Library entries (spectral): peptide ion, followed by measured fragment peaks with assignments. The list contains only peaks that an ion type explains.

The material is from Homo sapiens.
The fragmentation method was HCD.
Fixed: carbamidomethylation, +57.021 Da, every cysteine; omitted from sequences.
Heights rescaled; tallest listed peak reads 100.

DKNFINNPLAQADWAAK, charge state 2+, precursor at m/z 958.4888
120.081 / 23 Imm-F
129.103 / 100 y1-H2O
130.087 / 17 y1-NH3
147.113 / 28 y1
159.092 / 42 Imm-W
200.103 / 10 AQ internal
200.140 / 10 y2-H2O
211.144 / 10 PL internal
218.151 / 30 y2
226.120 / 29 b2-H2O
234.125 / 16 NF-CO internal
244.130 / 29 b2
262.119 / 31 NF internal
271.141 / 10 AQA internal
289.188 / 20 y3
341.146 / 14 b3-NH3
358.174 / 30 b3
373.150 / 10 ADW internal
375.204 / 10 NFI internal
410.243 / 15 PLAQ internal
475.270 / 30 y4
477.248 / 17 a4
505.241 / 12 b4
590.295 / 17 y5
596.306 / 16 PLAQAD internal
661.334 / 19 y6
789.395 / 24 y7
860.429 / 20 y8
1070.567 / 51 y10
Certainty: 0.99

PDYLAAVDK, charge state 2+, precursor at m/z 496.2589
129.102 / 32 y1-H2O
130.086 / 25 y1-NH3
136.076 / 56 Imm-Y
147.113 / 38 y1
185.092 / 54 a2
213.087 / 100 b2
249.160 / 8 YL-CO internal
256.165 / 9 LAA internal
262.140 / 50 y2
277.155 / 8 YL internal
279.098 / 12 DY internal
348.191 / 10 YLA internal
361.208 / 21 y3
376.150 / 40 b3
392.181 / 11 DYL internal
432.246 / 25 y4
463.219 / 10 DYLA internal
503.282 / 40 y5
616.366 / 22 y6
779.430 / 33 y7
894.457 / 39 y8
Certainty: 0.99

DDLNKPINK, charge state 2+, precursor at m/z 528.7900
129.103 / 77 y1-H2O
130.087 / 17 y1-NH3
147.113 / 36 y1
203.067 / 23 a2
228.135 / 8 LN internal
231.062 / 54 b2
243.145 / 22 y2-H2O
244.129 / 9 y2-NH3
261.156 / 53 y2
316.151 / 14 a3
325.187 / 7 PIN internal
344.146 / 22 b3
357.219 / 17 y6^2+
413.760 / 35 y7^2+
453.286 / 15 y4-H2O
454.268 / 7 y4-NH3
471.294 / 100 y4
520.280 / 39 parent-NH3^2+
599.389 / 31 y5
696.408 / 15 y6-NH3
713.429 / 71 y6
796.423 / 17 b7
826.515 / 18 y7
910.469 / 9 b8
Certainty: 0.90